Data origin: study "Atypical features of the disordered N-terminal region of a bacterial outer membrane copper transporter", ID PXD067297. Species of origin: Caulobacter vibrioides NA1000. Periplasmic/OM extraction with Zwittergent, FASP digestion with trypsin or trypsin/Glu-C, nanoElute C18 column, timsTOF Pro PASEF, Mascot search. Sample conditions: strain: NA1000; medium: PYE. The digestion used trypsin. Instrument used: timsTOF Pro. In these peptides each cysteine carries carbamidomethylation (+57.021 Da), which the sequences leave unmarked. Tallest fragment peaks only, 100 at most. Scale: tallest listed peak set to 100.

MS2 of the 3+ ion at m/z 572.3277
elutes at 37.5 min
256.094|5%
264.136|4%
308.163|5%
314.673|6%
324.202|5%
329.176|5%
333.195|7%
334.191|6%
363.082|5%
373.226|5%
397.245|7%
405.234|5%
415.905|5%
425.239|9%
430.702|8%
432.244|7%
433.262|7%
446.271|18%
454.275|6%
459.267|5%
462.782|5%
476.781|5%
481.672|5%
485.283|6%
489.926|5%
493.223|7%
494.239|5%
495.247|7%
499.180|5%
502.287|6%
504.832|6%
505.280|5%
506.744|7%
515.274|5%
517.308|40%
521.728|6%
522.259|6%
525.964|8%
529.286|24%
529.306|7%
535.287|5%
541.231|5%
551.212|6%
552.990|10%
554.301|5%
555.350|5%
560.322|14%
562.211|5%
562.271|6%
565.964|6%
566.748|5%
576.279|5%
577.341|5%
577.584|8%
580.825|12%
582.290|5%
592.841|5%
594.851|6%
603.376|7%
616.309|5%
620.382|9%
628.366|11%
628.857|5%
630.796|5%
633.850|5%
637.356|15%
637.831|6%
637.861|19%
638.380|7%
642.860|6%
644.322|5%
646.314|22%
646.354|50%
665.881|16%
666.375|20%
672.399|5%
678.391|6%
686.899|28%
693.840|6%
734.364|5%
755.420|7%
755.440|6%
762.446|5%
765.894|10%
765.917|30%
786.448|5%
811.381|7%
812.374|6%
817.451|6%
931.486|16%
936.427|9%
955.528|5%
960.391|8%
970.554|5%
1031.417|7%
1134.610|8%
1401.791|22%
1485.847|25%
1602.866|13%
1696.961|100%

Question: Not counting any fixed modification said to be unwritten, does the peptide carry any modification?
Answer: No reportable modification.

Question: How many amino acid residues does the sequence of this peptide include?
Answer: The peptide is 16 residues long.

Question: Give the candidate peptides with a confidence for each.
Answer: QTLVLTKDAVEAISAR
Confidence in the match: 0.99
Lower-ranked matches: none in contention

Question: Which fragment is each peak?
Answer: 314.673 y6-H2O++; 333.195 y3; 425.239 b4-NH3; 446.271 y4; 476.781 b9-H2O++; 517.308 y5; 555.350 b5; 580.825 y11++; 628.366 y12-H2O++; 628.857 y12-NH3++; 637.356 y12++; 637.861 y12++ isotope; 638.380 b6-H2O; 646.354 y6; 678.391 y13-NH3++; 686.899 y13++; 931.486 y9; 970.554 b9; 1485.847 y14

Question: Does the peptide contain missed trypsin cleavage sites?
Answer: Yes; the enzyme missed 1, after K7.

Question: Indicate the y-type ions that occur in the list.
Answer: y3, y4, y5, y6, y9, y11, y12, y13 and y14.

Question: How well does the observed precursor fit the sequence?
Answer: The m/z should be 572.3281 in theory, so the error is -0.7 ppm.